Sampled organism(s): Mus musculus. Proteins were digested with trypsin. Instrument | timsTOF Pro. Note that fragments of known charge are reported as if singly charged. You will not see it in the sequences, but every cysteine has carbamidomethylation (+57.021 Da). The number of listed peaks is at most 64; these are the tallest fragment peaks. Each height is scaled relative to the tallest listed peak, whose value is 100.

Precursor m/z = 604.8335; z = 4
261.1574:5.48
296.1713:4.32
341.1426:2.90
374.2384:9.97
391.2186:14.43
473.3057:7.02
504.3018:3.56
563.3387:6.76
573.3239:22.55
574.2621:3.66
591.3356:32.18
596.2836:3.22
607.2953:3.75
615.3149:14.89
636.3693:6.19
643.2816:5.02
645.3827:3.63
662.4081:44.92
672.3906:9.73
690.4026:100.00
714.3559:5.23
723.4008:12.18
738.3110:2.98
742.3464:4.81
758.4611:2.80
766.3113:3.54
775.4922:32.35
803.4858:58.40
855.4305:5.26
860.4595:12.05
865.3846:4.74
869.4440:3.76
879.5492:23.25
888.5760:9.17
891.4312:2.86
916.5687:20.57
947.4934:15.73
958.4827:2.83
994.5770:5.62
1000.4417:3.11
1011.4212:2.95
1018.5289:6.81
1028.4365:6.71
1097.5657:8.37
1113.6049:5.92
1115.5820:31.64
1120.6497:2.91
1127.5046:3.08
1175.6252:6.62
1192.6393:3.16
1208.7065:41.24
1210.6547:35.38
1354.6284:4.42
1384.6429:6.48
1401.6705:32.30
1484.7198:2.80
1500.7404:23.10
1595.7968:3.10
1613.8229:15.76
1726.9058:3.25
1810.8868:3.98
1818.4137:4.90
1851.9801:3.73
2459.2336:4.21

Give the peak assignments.
261.16 is y2, 296.17 is b5²⁺, 374.24 is y3, 391.22 is b3, 473.31 is y4, 504.30 is b4, 563.34 is a5, 573.32 is b5-H2O, 591.34 is b5, 615.31 is y11²⁺, 636.37 is y5, 643.28 is internal-PASHSY, 662.41 is a6, 672.39 is b6-H2O, 690.40 is b6, 723.40 is y6, 775.49 is a7, 803.49 is b7, 860.46 is y7, 888.58 is a8, 916.57 is b8, 947.49 is y8, 1018.53 is y9, 1097.57 is y10-H2O, 1115.58 is y10, 1384.64 is y13-NH3, 1401.67 is y13, 1500.74 is y14, 1613.82 is y15, 1726.91 is y16

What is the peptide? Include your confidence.
RPHLSVILVGDNPASHSYVLNK [99%]

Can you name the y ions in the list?
y2, y3, y4, y5, y6, y7, y8, y9, y10, y11, y13, y14, y15 and y16.

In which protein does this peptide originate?
Bifunctional methylenetetrahydrofolate dehydrogenase/cyclohydrolase, mitochondrial (Mthfd2, P18155), residues 67 to 88.